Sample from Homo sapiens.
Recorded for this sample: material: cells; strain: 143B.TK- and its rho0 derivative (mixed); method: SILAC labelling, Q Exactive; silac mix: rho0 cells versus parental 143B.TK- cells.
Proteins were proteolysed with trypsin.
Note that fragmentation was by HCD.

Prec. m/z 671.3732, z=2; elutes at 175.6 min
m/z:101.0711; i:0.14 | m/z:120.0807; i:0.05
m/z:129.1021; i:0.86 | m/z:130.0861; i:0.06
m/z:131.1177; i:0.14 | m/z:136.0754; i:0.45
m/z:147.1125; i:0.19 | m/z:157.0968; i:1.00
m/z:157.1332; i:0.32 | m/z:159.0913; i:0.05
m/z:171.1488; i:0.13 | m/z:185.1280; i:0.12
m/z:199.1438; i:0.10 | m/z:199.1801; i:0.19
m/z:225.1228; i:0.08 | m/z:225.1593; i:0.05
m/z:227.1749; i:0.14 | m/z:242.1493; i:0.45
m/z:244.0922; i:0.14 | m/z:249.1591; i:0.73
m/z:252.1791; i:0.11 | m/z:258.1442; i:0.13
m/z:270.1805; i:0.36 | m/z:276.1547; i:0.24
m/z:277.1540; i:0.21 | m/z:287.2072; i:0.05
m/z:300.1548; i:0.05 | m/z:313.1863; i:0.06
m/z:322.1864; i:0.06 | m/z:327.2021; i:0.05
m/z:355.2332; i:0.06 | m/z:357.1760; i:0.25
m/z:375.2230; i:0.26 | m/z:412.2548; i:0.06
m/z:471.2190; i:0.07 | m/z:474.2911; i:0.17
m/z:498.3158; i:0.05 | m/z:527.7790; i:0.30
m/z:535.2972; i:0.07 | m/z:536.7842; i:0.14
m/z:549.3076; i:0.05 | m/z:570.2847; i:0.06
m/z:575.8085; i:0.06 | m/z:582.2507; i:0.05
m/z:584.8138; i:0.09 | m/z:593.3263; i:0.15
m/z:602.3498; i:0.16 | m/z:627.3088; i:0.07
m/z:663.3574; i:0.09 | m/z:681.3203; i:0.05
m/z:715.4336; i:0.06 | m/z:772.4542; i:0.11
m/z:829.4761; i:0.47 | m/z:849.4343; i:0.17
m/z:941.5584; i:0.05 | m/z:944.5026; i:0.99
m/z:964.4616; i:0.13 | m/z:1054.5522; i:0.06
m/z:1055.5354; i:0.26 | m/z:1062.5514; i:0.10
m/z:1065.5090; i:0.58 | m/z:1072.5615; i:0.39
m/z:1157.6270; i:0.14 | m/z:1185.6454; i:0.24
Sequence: (+43.01)-ILQDGGLQVVEK
Match confidence: confident, 99%
Modified residues: carbamylation on the N-terminus
Calculated monoisotopic mass: 1340.7300 Da
Precursor mass error: +1.4 ppm
Intensity explained: 64%
Cleavages seen: 11 of 11
Order not fixed by the main ion series: none
Peak assignments: immonium Q = 101.0711; a1 = 129.1021; y1-NH3 = 130.0861; y1 = 147.1125; b1 = 157.0968; int VV-CO = 171.1488; int VV = 199.1438; int LQ = 242.1493; int QD = 244.0922; y2-H2O = 258.1442; b2 = 270.1805; y2 = 276.1547; int QVV = 327.2021; int LQD = 357.1760; y3 = 375.2230; y4 = 474.2911; y10-H2O++ = 527.7790; y10++ = 536.7842; b5 = 570.2847; y11-NH3++ = 584.8138; y11++ = 593.3263; y5 = 602.3498; b6 = 627.3088; y6 = 715.4336; y7 = 772.4542; y8 = 829.4761; y9 = 944.5026; y10-H2O = 1054.5522; y10-NH3 = 1055.5354; y10 = 1072.5615; y11 = 1185.6454